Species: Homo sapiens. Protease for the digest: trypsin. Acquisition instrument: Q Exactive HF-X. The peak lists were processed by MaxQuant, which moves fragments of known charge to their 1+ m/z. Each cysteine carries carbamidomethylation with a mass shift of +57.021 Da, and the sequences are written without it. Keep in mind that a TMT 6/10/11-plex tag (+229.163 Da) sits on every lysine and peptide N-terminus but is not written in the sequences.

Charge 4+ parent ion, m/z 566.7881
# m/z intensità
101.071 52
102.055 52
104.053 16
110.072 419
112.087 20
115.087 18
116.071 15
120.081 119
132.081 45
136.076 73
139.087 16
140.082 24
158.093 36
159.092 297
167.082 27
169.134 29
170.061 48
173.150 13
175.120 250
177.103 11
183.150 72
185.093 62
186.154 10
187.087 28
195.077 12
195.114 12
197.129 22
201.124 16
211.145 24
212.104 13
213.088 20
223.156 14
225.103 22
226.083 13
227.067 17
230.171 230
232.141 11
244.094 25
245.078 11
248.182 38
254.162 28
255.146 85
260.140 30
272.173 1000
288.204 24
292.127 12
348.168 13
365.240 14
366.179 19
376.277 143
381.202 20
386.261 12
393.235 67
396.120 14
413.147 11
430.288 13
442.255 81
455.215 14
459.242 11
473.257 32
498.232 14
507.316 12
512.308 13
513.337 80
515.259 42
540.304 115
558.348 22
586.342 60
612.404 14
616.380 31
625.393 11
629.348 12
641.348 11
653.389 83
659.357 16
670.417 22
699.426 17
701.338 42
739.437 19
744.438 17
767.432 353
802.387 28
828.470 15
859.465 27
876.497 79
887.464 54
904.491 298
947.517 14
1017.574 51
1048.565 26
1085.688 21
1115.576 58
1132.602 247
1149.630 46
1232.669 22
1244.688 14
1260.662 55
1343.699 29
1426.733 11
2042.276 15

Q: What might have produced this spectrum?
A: YFLNHIDQTTTWQDPR (confidence 99%)

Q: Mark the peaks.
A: y2 at 272.173, immonium H at 110.072, b4 at 767.432, b5 at 904.491, immonium W at 159.092, y1 at 175.120, b7 at 1132.602, cleaved tag at 230.171, immonium F at 120.081, b2 at 540.304, y2-NH3 at 255.146, b3 at 653.389, a5 at 876.497, immonium Y at 136.076, b1 at 393.235, internal DP-CO at 185.093, b7-NH3 at 1115.576, b8 at 1260.662, b5-NH3 at 887.464, immonium Q at 101.071, b6 at 1017.574, y5 at 701.338, y4 at 515.259, y1-NH3 at 158.093, b9-H2O at 1343.699, y2-H2O at 254.162, y6 at 802.387, internal DQ at 244.094, a8 at 1232.669, immonium R-NH3 at 112.087, internal DP at 213.088, a4 at 739.437, internal HID at 366.179, y4-NH3 at 498.232, a1 at 365.240, a2 at 512.308, a3 at 625.393

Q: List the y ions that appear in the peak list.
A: y1, y2, y4, y5 and y6.

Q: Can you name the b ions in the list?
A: b1, b2, b3, b4, b5, b6, b7 and b8.